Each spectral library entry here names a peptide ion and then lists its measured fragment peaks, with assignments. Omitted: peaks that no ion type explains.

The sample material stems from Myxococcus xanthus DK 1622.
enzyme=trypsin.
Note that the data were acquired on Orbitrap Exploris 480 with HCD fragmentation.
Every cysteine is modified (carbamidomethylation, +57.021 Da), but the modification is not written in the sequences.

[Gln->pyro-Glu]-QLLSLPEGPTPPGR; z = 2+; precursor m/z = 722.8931
284.12, Intensität 5 int PEG
329.19, Intensität 5 y(3)+
338.21, Intensität 11 b(3)+
407.23, Intensität 35 b(4)-H2O+
425.24, Intensität 11 b(4)+
426.25, Intensität 24 y(4)+
454.24, Intensität 29 y(9)++
520.31, Intensität 5 b(5)-H2O+
624.34, Intensität 6 y(6)+
681.37, Intensität 19 y(7)+
907.46, Intensität 100 y(9)+
Assignment confidence: 0.99

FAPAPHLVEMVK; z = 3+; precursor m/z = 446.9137
374.21, Intensität 32 y(10)+++
428.24, Intensität 42 y(7)++
476.77, Intensität 100 y(8)++
506.26, Intensität 14 y(4)+
512.29, Intensität 16 y(9)++
560.82, Intensität 27 y(10)++
605.33, Intensität 18 y(5)+
718.42, Intensität 33 y(6)+
855.48, Intensität 13 y(7)+
952.53, Intensität 30 y(8)+
Assignment confidence: 0.99